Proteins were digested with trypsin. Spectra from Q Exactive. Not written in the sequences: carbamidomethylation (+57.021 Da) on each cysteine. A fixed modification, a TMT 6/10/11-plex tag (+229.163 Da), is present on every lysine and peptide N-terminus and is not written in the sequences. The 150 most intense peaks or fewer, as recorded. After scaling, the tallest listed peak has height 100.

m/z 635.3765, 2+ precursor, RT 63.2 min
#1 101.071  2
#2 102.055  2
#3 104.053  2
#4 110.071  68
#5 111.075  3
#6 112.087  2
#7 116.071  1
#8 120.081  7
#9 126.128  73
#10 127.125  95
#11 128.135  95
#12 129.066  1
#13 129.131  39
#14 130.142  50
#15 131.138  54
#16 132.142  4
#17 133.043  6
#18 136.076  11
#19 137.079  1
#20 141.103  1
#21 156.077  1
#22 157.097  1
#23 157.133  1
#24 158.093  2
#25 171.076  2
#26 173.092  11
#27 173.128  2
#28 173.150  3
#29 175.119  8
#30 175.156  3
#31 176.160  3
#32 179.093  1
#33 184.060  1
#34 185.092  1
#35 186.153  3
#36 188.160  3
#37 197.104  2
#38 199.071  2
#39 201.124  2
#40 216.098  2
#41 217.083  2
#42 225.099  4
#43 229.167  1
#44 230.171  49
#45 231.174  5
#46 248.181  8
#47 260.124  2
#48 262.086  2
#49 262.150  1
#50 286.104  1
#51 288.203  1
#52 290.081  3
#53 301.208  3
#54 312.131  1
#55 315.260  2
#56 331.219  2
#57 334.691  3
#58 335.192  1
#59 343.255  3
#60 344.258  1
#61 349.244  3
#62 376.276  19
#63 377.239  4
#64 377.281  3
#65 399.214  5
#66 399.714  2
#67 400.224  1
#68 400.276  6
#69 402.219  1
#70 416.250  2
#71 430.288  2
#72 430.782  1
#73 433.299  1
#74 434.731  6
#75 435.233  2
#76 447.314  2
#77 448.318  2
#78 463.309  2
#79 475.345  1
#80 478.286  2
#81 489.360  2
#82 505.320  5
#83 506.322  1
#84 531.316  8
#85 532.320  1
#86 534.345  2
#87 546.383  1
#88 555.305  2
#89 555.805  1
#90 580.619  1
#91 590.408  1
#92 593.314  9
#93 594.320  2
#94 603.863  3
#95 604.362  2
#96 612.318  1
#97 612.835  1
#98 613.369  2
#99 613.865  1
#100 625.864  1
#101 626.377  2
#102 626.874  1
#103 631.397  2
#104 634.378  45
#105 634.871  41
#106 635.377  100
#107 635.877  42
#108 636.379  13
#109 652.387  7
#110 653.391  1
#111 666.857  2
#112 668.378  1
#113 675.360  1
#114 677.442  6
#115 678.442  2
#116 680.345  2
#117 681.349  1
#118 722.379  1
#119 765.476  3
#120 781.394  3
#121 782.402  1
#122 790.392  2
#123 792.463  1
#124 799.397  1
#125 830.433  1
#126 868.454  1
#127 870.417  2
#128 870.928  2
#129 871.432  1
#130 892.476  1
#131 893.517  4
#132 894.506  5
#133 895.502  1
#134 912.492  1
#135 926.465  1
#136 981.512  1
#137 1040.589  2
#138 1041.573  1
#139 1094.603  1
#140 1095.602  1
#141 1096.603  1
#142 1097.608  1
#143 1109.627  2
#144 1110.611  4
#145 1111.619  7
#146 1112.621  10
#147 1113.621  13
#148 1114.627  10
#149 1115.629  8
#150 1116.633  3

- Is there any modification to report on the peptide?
  None to report.

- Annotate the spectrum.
  376.28 is y(1) +K; 489.36 is y(2) +L; 590.41 is y(3) +T; 677.44 is y(4) +S; 792.46 is y(5) +D; 893.52 is y(6) +T; 377.24 is b(1) +F; 478.29 is b(2) +T; 593.31 is b(3) +D; 680.35 is b(4) +S; 781.39 is b(5) +T; 349.24 is a(1); 626.38 is parent-H2O++; 635.38 is parent++; 120.08 is F immonium; 230.17 is tag ion; 126.13 is tag reporter; 127.13 is tag reporter; 128.14 is tag reporter; 129.13 is tag reporter; 130.14 is tag reporter; 131.14 is tag reporter; 132.14 is tag reporter 13C; 231.17 is tag ion 13C; 377.28 is y(1) 13C; 594.32 is b(3) 13C; 626.87 is parent-H2O++ 13C; 635.88 is parent++ 13C; 636.38 is parent++ 13C2; 678.44 is y(4) 13C; 681.35 is b(4) 13C; 782.40 is b(5) 13C

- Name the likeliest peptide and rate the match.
  FTDSTLK (very high)